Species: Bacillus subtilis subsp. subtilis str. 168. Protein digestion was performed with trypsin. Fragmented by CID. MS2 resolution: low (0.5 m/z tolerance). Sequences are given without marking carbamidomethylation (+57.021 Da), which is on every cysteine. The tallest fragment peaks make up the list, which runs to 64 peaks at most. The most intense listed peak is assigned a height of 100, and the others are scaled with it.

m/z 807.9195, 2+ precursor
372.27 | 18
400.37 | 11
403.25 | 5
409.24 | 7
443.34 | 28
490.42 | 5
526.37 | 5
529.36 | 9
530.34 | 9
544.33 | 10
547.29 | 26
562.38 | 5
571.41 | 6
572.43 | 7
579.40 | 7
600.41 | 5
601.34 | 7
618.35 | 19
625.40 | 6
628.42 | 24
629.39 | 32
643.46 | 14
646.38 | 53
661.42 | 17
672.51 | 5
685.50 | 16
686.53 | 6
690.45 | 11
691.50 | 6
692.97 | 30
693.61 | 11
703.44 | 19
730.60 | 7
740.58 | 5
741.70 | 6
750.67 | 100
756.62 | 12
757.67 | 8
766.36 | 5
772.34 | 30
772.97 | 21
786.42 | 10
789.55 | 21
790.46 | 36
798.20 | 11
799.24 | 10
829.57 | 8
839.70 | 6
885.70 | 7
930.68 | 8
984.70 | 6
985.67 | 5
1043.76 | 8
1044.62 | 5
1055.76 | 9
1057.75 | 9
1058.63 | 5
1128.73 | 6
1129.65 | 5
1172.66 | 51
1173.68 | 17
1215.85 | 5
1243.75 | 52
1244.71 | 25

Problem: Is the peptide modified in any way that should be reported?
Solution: The answer is no.

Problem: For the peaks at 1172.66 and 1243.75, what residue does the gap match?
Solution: Spacing 71.09 -> alanine (A), residue mass 71.04.

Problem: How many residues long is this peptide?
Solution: 14 residues.

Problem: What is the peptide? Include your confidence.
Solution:
#1 DDRTLEVTLEAPQK | 99%

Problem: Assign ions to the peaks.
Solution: 372.27 (y3), 443.34 (y4), 572.43 (y5), 685.50 (y6), 786.42 (y7), 885.70 (y8), 692.97 (y12++), 750.67 (y13++), 601.34 (b5), 829.57 (b7), 1172.66 (b10), 1243.75 (b11), 686.53 (y6 M+1), 1173.68 (b10 M+1), 1244.71 (b11 M+1)

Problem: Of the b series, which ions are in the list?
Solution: b5, b7, b10 and b11.